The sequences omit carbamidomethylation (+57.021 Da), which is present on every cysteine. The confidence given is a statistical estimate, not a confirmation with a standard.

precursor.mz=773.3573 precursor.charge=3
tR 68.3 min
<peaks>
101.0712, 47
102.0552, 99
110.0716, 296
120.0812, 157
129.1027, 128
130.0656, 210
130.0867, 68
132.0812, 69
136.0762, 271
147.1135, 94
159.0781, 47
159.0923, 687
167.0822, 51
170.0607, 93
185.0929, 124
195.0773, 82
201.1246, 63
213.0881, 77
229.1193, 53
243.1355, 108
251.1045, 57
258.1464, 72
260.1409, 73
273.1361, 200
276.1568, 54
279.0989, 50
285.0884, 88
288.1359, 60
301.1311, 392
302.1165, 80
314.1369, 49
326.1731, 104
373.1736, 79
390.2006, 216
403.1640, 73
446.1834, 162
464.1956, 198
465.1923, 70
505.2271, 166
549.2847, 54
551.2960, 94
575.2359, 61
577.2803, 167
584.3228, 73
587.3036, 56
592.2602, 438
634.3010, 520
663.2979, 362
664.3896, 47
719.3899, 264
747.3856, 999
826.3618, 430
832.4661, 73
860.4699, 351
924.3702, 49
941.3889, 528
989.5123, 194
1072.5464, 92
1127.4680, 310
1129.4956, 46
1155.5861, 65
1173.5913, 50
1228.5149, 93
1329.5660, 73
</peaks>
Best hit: HYYIGIIETTWDYASDNEK (confidence 0.99)
PTMs: none | Molecular formula: C106H148N24O35 | Monoisotopic mass: 2317.0539 Da | Explained intensity: 84% | Backbone bonds with an ion: 17 of 18
What each peak is:
  102.0552 imm E
  110.0716 imm H
  129.1027 y1-H2O
  130.0867 y1-NH3
  136.0762 imm Y
  147.1135 y1
  159.0781 int(AS)
  159.0923 imm W
  243.1355 int(IE)
  251.1045 int(DY-CO)
  258.1464 y2-H2O
  260.1409 int(TW-CO)
  273.1361 a2
  276.1568 y2
  279.0989 int(DY)
  288.1359 int(TW)
  301.1311 b2
  302.1165 int(WD)
  373.1736 y3-NH3
  390.2006 y3
  403.1640 int(TWD)
  446.1834 b3-H2O
  464.1956 b3
  505.2271 y4
  549.2847 a4
  575.2359 y5-NH3
  577.2803 b4
  587.3036 b10-H2O 2+
  592.2602 y5
  634.3010 b5
  663.2979 y6
  719.3899 a6
  747.3856 b6
  826.3618 y7
  860.4699 b7
  924.3702 y8-NH3
  941.3889 y8
  989.5123 b8
  1072.5464 b9-H2O
  1127.4680 y9
  1173.5913 b10-H2O
  1228.5149 y10
  1329.5660 y11

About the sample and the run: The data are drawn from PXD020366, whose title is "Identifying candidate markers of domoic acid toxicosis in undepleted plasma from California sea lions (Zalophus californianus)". The analysed material came from Zalophus californianus. Re-analysis of undepleted plasma from California sea lions with or without chronic domoic acid toxicosis, to find candidate protein markers of the disease. 31 plasma samples (14 with toxicosis, 17 without) were analysed in randomized order by label-free shotgun proteomics, with a pooled sample as technical replicate. The sample: material: plasma, undepleted. Digested with trypsin. For these measurements the instrument was Orbitrap Fusion Lumos.